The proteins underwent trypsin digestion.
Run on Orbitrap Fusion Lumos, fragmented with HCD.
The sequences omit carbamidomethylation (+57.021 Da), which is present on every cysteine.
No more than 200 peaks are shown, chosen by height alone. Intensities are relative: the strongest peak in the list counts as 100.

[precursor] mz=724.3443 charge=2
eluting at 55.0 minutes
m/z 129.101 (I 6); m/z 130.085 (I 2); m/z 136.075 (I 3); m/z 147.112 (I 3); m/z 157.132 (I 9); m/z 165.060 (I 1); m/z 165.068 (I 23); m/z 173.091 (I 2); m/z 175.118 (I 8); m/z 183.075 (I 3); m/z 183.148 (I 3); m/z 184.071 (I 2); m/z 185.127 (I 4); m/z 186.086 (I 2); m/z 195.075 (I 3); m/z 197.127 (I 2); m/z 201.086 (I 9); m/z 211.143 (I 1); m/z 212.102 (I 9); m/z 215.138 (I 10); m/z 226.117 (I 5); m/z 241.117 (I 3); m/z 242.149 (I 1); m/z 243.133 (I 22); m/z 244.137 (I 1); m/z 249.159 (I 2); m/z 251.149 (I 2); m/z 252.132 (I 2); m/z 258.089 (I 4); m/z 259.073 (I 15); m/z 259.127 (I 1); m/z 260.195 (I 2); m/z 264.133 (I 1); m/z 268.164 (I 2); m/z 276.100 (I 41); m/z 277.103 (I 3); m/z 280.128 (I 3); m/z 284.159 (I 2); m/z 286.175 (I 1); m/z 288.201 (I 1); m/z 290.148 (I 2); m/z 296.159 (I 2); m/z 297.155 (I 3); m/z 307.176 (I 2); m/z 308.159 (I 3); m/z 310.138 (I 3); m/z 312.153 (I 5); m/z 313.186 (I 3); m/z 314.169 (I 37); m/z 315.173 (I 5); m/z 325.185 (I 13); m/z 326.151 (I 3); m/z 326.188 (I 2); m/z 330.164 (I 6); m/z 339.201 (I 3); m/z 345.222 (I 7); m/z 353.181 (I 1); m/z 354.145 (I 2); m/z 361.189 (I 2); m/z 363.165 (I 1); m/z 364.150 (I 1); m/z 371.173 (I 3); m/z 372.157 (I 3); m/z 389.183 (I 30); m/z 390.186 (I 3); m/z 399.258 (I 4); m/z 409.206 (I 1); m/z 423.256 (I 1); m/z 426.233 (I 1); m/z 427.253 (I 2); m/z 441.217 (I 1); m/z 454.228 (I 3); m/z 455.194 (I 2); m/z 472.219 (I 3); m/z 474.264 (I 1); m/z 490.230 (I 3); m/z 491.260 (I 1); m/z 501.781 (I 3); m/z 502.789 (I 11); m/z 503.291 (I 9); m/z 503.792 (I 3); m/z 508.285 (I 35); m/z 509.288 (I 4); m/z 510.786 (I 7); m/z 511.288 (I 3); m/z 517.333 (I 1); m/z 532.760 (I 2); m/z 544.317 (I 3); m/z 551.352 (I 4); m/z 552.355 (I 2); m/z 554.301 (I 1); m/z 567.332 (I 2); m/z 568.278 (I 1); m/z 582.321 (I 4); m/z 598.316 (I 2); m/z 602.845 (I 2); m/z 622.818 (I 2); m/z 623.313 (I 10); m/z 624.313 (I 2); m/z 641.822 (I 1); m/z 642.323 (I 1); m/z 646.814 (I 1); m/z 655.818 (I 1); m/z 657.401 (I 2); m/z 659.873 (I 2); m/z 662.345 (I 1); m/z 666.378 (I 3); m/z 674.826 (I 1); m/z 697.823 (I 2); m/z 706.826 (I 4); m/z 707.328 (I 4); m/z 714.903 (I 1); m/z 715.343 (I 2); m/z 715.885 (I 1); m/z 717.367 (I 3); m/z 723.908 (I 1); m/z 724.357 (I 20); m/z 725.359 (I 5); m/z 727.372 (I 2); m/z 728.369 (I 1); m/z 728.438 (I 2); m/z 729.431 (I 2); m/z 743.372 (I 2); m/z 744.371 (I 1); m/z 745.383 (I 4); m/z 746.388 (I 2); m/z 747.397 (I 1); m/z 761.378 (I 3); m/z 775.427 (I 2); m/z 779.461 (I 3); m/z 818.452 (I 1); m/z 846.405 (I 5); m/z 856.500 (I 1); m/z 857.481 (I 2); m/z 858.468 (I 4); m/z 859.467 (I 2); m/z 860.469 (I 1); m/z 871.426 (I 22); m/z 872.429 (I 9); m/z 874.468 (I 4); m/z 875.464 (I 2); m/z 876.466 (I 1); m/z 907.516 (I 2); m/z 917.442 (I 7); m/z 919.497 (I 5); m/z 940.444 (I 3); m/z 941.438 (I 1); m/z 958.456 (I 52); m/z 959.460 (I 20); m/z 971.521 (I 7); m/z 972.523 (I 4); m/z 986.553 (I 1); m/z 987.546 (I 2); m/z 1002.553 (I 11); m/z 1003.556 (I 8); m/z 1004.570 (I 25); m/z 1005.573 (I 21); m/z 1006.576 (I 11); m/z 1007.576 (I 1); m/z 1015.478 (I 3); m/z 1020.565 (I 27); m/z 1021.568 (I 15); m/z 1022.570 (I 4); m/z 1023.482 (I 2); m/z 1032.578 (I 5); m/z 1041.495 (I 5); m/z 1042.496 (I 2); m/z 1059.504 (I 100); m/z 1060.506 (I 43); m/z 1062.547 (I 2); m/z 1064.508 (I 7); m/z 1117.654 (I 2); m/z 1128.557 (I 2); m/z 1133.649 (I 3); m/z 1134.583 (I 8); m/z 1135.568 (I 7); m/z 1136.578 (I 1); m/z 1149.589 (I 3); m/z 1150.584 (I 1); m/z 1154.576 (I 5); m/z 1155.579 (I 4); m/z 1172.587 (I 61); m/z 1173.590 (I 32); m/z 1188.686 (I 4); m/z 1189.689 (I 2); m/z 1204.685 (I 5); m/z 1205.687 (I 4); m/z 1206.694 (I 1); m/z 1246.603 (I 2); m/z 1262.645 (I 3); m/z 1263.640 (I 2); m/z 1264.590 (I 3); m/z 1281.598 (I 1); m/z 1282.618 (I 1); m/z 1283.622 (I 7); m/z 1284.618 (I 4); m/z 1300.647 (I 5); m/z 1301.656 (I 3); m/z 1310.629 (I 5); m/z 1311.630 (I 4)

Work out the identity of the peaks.
1059.504 -> y_9+, 1172.587 -> y_10+, 958.456 -> y_8+, 1060.506 -> y_9+ M+1, 276.100 -> b_2+, 508.285 -> y_4+, 1173.590 -> y_10+ M+1, 389.183 -> b_3+, 871.426 -> y_7+, 959.460 -> y_8+ M+1, 259.073 -> b_2-NH3+, 325.185 -> b_3-CH4SO+, 215.138 -> internal LT, 623.313 -> y_5+, 872.429 -> y_7+ M+1, 212.102 -> b_2-CH4SO+, 175.118 -> y_1+, 1283.622 -> y_11-NH3+, 345.222 -> y_3+, 1154.576 -> y_10-H2O+, 1300.647 -> y_11+, 1041.495 -> y_9-H2O+, 258.089 -> b_2-H2O+, 707.328 -> y_6-NH3+, 509.288 -> y_4+ M+1, 1284.618 -> y_11-NH3+ M+1, 1155.579 -> y_10-H2O+ M+1, 490.230 -> b_4+, 371.173 -> b_3-H2O+, 390.186 -> b_3+ M+1, 940.444 -> y_8-H2O+, 136.075 -> Imm-Y, 472.219 -> b_4-H2O+, 277.103 -> b_2+ M+1, 761.378 -> b_7-CH4SO+, 1301.656 -> y_11+ M+1, 372.157 -> b_3-NH3+, 1042.496 -> y_9-H2O+ M+1, 197.127 -> internal LT-H2O, 361.189 -> a_3+, 715.343 -> precursor-H2O++, 326.188 -> b_3-CH4SO+ M+1, 624.313 -> y_5+ M+1, 491.260 -> y_4-NH3+, 242.149 -> internal QL, 426.233 -> b_4-CH4SO+, 641.822 -> y_11-H2O++, 364.150 -> internal FTD, 288.201 -> y_2+, 642.323 -> y_11-H2O++ M+1, 941.438 -> y_8-H2O+ M+1

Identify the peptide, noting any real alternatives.
M[+15.9949]QLTSFTDYGLR
Match probability: 0.99
Lower-ranked matches: n/a

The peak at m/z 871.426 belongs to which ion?
The peak at m/z 871.426 is y_7+: the last 7 residues (FTDYGLR), charge 1+.

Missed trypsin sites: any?
Count: 0.

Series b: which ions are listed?
b2, b3 and b4.

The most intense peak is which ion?
m/z 1059.504 is due to y_9+, that is, the last 9 residues (TSFTDYGLR), charge 1+.